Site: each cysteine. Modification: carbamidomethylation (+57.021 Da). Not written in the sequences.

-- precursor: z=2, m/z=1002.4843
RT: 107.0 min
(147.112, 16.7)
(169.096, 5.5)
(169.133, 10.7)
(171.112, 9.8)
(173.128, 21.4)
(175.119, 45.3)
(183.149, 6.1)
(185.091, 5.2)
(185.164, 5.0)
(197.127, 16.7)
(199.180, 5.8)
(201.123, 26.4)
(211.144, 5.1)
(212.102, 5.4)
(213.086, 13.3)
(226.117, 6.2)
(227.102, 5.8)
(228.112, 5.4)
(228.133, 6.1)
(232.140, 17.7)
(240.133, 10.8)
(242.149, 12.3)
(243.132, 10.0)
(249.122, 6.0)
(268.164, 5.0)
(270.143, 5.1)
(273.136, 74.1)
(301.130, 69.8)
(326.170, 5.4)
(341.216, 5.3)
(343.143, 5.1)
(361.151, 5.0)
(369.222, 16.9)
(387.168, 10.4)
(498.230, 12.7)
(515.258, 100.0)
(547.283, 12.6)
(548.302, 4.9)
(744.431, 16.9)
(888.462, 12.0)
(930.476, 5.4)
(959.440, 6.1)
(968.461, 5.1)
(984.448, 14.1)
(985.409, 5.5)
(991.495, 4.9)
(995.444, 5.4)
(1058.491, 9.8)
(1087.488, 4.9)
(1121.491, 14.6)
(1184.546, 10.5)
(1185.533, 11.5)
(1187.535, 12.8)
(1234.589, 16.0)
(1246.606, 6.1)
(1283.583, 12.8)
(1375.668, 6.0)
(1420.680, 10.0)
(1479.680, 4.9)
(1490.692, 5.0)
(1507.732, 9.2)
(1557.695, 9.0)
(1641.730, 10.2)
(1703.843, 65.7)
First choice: HYPVSSVIFCALDPQDR 90%
Mods: only the fixed ones; Elemental formula: C89H134N24O27S; Precursor mass error: -1.5 ppm; Explained intensity: 51%; Cleavages seen: 6 of 16; Protein: Tensin-3 (Tns3, Q5SSZ5); Protein positions: 1367-1383; Observed mass: 2002.954 Da; Stretches of unproven order: H1-Y2, P3-V4, S6-V7, I8-D13, P14-D16
Peak identities: {"169.133": "PV-CO internal", "175.119": "y(1)", "185.091": "DP-CO internal", "197.127": "PV internal", "213.086": "DP internal", "226.117": "PQ internal", "273.136": "a(2)", "301.130": "b(2)", "326.170": "LDP internal", "498.230": "y(4)-NH3", "515.258": "y(4)", "1234.589": "y(10)", "1420.680": "y(12)", "1490.692": "y(13)-NH3", "1507.732": "y(13)", "1703.843": "y(15)"}

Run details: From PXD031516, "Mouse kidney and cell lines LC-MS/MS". Species of origin: Mus musculus. Sample details: genotype: wild type. enzyme=trypsin. Peptides were fragmented with HCD.